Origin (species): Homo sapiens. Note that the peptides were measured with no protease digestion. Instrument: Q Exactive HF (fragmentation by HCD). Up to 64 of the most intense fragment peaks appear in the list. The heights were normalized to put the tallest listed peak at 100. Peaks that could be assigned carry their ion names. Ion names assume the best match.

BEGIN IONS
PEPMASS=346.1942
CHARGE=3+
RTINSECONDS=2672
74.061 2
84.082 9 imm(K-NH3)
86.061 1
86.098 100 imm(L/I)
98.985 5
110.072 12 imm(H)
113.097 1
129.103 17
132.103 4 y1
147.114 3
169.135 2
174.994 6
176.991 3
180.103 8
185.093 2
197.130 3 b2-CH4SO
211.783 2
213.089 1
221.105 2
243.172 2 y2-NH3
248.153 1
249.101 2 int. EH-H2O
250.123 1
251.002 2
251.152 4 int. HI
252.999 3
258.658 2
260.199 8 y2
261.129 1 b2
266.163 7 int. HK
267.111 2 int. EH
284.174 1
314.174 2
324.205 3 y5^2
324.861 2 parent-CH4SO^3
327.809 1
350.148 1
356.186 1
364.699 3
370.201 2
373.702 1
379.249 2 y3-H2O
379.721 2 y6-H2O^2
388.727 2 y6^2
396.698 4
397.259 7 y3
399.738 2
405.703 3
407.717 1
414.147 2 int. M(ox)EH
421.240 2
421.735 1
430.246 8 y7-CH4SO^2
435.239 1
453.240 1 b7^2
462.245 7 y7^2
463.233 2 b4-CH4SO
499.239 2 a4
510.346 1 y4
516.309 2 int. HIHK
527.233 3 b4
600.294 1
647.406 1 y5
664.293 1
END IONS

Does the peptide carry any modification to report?
Yes, the peptide bears oxidation on M2.

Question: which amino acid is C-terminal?
That is leucine or isoleucine (L/I).

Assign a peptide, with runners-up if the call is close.
LM(ox)EHIHKL
Confidence: 0.99